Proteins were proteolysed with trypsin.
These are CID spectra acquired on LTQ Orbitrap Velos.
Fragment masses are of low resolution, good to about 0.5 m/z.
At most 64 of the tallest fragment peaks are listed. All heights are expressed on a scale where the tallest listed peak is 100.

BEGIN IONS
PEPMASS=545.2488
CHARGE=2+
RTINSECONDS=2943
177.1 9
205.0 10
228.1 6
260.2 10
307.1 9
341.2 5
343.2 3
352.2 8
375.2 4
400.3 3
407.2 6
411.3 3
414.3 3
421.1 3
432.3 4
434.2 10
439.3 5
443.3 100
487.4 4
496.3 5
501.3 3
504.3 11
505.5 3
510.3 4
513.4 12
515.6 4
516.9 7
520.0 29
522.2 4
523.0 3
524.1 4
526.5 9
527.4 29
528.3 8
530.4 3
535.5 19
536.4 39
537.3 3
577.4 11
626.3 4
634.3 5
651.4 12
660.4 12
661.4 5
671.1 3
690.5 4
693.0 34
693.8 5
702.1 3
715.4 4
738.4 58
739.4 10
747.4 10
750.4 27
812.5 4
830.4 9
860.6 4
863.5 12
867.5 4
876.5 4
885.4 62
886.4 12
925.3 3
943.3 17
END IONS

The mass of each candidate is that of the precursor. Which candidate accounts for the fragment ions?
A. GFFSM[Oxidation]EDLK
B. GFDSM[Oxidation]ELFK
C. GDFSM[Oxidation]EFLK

Option A. Number of matched b and y ions: 14 for A, 7 for B and 6 for C.

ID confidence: firm
Peak identities: a2 177.1, b2 205.0, y2 260.2, b3 352.2, y3 375.2, b4 439.3, y7++ 443.3, y4 504.3, y4 13C 505.5, y8++ 516.9, precursor-H2O++ 536.4, y5-NH3 634.3, y5 651.4, b6 715.4, y6 738.4, y6 13C 739.4, b7 830.4, y7-H2O 867.5, y7 885.4, y7 13C 886.4, b8-H2O 925.3, b8 943.3